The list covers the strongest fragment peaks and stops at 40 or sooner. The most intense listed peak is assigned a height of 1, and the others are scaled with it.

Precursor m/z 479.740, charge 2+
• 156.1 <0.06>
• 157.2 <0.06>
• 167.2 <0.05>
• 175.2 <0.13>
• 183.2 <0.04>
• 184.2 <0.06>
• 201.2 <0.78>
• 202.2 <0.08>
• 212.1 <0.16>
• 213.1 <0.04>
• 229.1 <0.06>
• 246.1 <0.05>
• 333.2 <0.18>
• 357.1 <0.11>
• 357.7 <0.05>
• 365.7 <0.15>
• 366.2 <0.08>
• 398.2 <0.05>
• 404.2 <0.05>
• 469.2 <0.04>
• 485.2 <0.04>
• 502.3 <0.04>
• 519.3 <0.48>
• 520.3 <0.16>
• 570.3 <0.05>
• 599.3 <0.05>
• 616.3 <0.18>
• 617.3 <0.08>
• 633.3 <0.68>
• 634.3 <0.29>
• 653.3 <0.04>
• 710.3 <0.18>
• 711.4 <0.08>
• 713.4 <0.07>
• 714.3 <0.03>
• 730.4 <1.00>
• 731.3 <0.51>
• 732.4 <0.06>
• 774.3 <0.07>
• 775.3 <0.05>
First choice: DIPNWSAR
Certainty: very high
Molecular formula: C42H63N13O13
Share of listed intensity explained: 77%
Backbone bonds with an ion: 6 of 7
Taxon: Trichodesmium erythraeum
Peak annotations:
• 156.1 <0.06> (unassigned)
• 157.2 <0.06> (y1-H2O)
• 167.2 <0.05> (unassigned)
• 175.2 <0.13> (y1)
• 183.2 <0.04> (unassigned)
• 184.2 <0.06> (unassigned)
• 201.2 <0.78> (a2)
• 202.2 <0.08> (unassigned)
• 212.1 <0.16> (b2-NH3)
• 213.1 <0.04> (unassigned)
• 229.1 <0.06> (unassigned)
• 246.1 <0.05> (y2)
• 333.2 <0.18> (y3)
• 357.1 <0.11> (unassigned)
• 357.7 <0.05> (unassigned)
• 365.7 <0.15> (y6++)
• 366.2 <0.08> (unassigned)
• 398.2 <0.05> (unassigned)
• 404.2 <0.05> (unassigned)
• 469.2 <0.04> (unassigned)
• 485.2 <0.04> (unassigned)
• 502.3 <0.04> (y4-NH3)
• 519.3 <0.48> (y4)
• 520.3 <0.16> (y4 13C)
• 570.3 <0.05> (unassigned)
• 599.3 <0.05> (unassigned)
• 616.3 <0.18> (y5-NH3)
• 617.3 <0.08> (y5-NH3 13C)
• 633.3 <0.68> (y5)
• 634.3 <0.29> (y5 13C)
• 653.3 <0.04> (unassigned)
• 710.3 <0.18> (unassigned)
• 711.4 <0.08> (unassigned)
• 713.4 <0.07> (unassigned)
• 714.3 <0.03> (unassigned)
• 730.4 <1.00> (y6)
• 731.3 <0.51> (y6 13C)
• 732.4 <0.06> (unassigned)
• 774.3 <0.07> (unassigned)
• 775.3 <0.05> (unassigned)

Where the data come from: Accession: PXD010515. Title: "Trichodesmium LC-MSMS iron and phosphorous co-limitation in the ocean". The biological material was derived from Trichodesmium erythraeum IMS101. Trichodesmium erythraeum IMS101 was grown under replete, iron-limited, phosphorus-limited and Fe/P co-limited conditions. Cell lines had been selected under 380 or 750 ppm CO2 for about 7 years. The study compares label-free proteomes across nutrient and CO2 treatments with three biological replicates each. The digesting enzyme was trypsin. Data acquired on Orbitrap Fusion. Low-resolution MS/MS; allow 0.5 m/z on fragment masses.